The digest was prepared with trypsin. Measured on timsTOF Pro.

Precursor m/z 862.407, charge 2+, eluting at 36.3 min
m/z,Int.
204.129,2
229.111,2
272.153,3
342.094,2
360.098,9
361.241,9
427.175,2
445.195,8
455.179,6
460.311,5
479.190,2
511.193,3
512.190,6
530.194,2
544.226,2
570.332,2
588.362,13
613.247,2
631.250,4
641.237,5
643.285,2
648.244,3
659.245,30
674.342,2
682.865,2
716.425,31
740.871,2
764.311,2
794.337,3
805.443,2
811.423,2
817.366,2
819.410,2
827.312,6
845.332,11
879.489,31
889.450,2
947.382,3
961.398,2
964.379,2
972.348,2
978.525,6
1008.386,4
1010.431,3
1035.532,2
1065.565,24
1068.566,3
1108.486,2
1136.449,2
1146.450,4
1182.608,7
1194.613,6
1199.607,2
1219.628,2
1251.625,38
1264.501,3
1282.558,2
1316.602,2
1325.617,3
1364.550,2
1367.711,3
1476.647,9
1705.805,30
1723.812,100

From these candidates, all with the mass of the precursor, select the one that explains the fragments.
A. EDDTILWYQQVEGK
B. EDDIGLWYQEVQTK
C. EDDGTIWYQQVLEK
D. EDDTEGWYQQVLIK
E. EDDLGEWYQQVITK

The peptide is EDDLGEWYQQVITK (E). Matched b and y ions stand at 2 for A, 6 for B, 3 for C, 2 for D and 16 for E.

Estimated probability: 0.99
What each peak is:
mz,ion
361.241,y3
460.311,y4
588.362,y5
716.425,y6
879.489,y7
1065.565,y8
1194.613,y9
1251.625,y10
682.865,y11^2
360.098,b3
659.245,b6
845.332,b7
1008.386,b8
1136.449,b9
1264.501,b10
1476.647,b12
674.342,y11-17^2
342.094,b3-18
455.179,b4-18
512.190,b5-18
641.237,b6-18
827.312,b7-18
631.250,a6
1723.812,precursor
479.190,EWY internal